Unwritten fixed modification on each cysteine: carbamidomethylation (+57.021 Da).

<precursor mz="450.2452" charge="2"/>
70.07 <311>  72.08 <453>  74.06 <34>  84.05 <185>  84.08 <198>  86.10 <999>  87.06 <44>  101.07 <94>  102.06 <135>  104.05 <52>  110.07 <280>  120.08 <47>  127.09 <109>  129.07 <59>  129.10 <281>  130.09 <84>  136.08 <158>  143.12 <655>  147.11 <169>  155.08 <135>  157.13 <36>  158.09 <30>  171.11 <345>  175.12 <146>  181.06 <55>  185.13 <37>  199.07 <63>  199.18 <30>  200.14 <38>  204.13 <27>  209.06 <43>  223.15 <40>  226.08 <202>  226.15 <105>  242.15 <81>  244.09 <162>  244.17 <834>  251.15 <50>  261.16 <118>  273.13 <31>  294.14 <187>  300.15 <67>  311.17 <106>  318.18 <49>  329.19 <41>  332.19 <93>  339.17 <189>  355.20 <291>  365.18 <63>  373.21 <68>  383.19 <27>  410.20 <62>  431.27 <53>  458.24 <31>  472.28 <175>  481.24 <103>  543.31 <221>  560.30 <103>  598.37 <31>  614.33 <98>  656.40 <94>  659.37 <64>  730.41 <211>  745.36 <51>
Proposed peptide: ENLAVEPK [99%]
Chemical formula: C39H66N10O14; Theoretical neutral mass: 898.4760 Da; Precursor mass error: -0.2 ppm; Cleavages seen: 6 of 7; Organism: Myxococcus xanthus; Measured neutral mass: 898.476 Da; Stretches of unproven order: E1-N2
Marked peaks: 86.10 imm(L/I), 244.17 y2, 72.08 imm(V), 70.07 imm(P), 355.20 y3-H2O, 129.10 y1-H2O, 543.31 y5, 226.08 b2-H2O, 84.08 imm(K-NH3), 339.17 b3-H2O, 84.05 imm(E-H2O), 472.28 y4, 147.11 y1, 244.09 b2, 102.06 a1, 226.15 y2-H2O, 656.40 y6, 130.09 y1-NH3, 373.21 y3, 300.15 int(AVE), 410.20 b4-H2O, 87.06 imm(N), 185.13 int(LA), 157.13 int(LA-CO)
Probable second peptide in the scan: AVAVEVAGGK (2+), giving 171.11 b2, 204.13 y2, 242.15 b3, 261.16 y3, 332.19 y4, 560.30 y6, 659.37 y7, 730.41 y8

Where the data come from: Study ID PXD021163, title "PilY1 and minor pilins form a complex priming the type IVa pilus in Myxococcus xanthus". The sample was sourced from Myxococcus xanthus DK 1622. Recorded for this sample: strain: DK1622 derivative. Cleavage enzyme: trypsin. Data were collected on Q Exactive.